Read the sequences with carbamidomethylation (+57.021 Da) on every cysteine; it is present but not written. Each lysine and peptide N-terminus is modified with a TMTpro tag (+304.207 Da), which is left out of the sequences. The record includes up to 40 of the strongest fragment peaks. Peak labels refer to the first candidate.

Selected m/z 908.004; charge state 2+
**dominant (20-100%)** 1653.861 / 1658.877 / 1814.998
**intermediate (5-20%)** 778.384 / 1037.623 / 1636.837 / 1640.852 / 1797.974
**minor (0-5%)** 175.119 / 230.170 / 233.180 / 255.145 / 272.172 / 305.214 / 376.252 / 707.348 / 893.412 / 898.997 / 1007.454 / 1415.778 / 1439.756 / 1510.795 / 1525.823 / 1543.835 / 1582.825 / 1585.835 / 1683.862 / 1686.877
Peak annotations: [(175.119, "y1 +R"), (272.172, "y2 +P"), (707.348, "y6"), (778.384, "y7 +A"), (893.412, "y8 +D"), (1007.454, "y9 +N"), (1439.756, "y10 +K"), (376.252, "b1 +A"), (1037.623, "b4 +KND"), (1415.778, "b8"), (1543.835, "b9 +Q"), (255.145, "y2-17"), (1525.823, "b9-18"), (898.997, "precursor-18(2+)"), (1814.998, "precursor"), (305.214, "whole tag")]
Match: AKNDAGYSQPR
Probability: 0.99
Competing matches: nothing close
Modified residues: only the fixed ones | Formula: C66[13C]14H129N19[15N]4O24 | Share of listed intensity explained: 56% | Protein: Titin (TTN, A0A9F5I8Y1) | Residues: 27913-27923

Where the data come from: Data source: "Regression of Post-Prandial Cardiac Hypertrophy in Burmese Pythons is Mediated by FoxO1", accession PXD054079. The sample analysed here came from Python bivittatus. Ventricle lysed in SDS buffer, reduced/alkylated, SP3 digestion with Lys-C/trypsin, TMTpro 16-plex labelling, high-pH reversed-phase fractionation into 12 fractions, nano C18 LC on Q Exactive HF-X, HCD MS2 data-dependent top-15. The sample: material: heart ventricle tissue; mixed: pooled feeding timepoints (TMT multiplex). Proteolytic enzyme: trypsin. The instrument was Q Exactive HF-X. Multiply charged fragments may be listed at their singly charged m/z, since the data were charge-deconvoluted.